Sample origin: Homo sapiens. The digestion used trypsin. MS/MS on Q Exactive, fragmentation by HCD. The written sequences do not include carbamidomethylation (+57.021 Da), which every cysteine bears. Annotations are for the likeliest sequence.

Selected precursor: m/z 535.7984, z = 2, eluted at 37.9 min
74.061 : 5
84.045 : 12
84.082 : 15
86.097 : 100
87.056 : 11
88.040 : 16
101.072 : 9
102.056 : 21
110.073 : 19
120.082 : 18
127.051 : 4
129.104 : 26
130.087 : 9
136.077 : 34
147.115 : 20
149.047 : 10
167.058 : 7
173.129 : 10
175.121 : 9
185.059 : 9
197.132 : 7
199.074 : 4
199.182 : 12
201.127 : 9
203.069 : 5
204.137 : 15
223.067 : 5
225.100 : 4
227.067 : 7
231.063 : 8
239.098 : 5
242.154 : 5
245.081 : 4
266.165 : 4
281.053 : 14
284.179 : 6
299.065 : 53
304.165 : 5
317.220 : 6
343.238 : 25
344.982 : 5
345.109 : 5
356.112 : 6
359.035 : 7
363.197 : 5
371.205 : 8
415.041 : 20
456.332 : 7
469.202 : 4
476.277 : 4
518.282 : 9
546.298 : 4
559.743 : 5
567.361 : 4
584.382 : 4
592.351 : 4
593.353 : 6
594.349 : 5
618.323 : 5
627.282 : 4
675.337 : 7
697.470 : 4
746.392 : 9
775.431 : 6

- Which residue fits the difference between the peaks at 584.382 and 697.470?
  The residue matching the gap of 113.088 is leucine or isoleucine (L/I), residue mass 113.084.

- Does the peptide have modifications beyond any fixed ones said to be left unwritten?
  No, none to report.

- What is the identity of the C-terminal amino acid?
  Lysine (K).

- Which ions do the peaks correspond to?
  [(147.115, "y1"), (343.238, "y3"), (584.382, "y5"), (697.470, "y6"), (245.081, "b2"), (129.104, "y1-H2O"), (130.087, "y1-NH3"), (567.361, "y5-NH3"), (284.179, "y5-NH3++"), (227.067, "b2-H2O"), (356.112, "b3-H2O"), (469.202, "b4-H2O"), (102.056, "a1"), (84.045, "imm(E-H2O)"), (84.082, "imm(K-NH3)"), (86.097, "imm(L/I)"), (88.040, "imm(D)"), (101.072, "imm(Q)")]

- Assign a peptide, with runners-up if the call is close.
  EDELQIPVK (secure)

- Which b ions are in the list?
  b2.

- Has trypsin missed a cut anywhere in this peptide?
  No missed cleavages.

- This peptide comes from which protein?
  Adenylosuccinate synthetase isozyme 2 (ADSS2, P30520), residues 433 to 441.